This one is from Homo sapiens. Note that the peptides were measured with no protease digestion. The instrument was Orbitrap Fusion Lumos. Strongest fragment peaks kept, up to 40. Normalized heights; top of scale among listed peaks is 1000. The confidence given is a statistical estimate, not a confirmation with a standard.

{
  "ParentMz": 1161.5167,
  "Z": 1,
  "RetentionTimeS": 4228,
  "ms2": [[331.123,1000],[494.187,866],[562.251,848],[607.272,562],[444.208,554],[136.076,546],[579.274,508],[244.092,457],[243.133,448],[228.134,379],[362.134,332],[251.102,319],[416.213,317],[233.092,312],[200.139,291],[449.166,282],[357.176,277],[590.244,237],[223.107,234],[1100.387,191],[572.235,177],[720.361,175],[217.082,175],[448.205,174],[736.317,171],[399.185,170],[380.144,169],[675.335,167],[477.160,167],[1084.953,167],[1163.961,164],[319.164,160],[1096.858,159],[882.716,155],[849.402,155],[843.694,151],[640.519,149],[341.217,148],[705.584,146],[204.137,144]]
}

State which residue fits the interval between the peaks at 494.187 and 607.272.
The observed gap, 113.085, agrees with the residue mass of leucine or isoleucine (L/I), 113.084.

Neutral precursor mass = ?
1160.509 Da, where the mass equals 1 times (m/z − 1.00728).

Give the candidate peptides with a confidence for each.
YSENIIEMY (prob. 99%)

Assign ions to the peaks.
imm Y 136.08, a2 223.11, b2 251.10, internal SEN 331.12, internal NII 341.22, internal ENI 357.18, b3 380.14, internal SENI 444.21, b4-NH3 477.16, b4 494.19, a5 579.27, b5-NH3 590.24, b5 607.27, b6 720.36, b7 849.40